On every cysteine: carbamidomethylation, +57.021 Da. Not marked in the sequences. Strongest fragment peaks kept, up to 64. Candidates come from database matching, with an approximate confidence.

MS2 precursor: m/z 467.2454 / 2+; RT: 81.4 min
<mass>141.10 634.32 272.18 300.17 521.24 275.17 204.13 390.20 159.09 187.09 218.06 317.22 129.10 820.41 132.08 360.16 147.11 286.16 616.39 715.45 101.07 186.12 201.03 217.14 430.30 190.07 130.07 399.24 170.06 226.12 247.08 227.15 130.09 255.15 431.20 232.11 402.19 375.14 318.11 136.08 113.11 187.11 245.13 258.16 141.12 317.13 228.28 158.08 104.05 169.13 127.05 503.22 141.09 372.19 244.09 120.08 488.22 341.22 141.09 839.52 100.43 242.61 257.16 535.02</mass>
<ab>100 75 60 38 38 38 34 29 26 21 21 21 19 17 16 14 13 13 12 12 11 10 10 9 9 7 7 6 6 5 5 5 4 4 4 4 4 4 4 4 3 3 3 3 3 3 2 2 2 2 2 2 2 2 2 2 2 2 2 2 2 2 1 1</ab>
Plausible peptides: {"LWIMDAGK": "firm, 99%"}
Modifications: none
Theoretical neutral mass: 932.4790 Da
Intensity explained: 60%
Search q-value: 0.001
Order taken from the database: none
Fragment assignments: [(104.05, "Imm-M"), (129.10, "y1-H2O"), (130.09, "y1-NH3"), (147.11, "y1"), (159.09, "Imm-W"), (186.12, "y2-H2O"), (187.09, "y4-NH3 2+"), (187.11, "y2-NH3"), (204.13, "y2"), (217.14, "int(IM-CO)"), (244.09, "int(DAG)"), (245.13, "int(IM)"), (247.08, "int(MD)"), (257.16, "y3-H2O"), (272.18, "a2"), (275.17, "y3"), (300.17, "b2"), (318.11, "int(MDA)"), (360.16, "int(IMD)"), (372.19, "y4-H2O"), (375.14, "int(MDAG)"), (390.20, "y4"), (402.19, "y7-NH3 2+"), (521.24, "y5"), (634.32, "y6"), (820.41, "y7")]

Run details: Organism: Bombyx mori. Sample details: material: whole animal; time: pupa, day 3 post-pupation; stage: pupa. The digesting enzyme was trypsin. Instrument used: Orbitrap Exploris 480. Fragmentation used: HCD.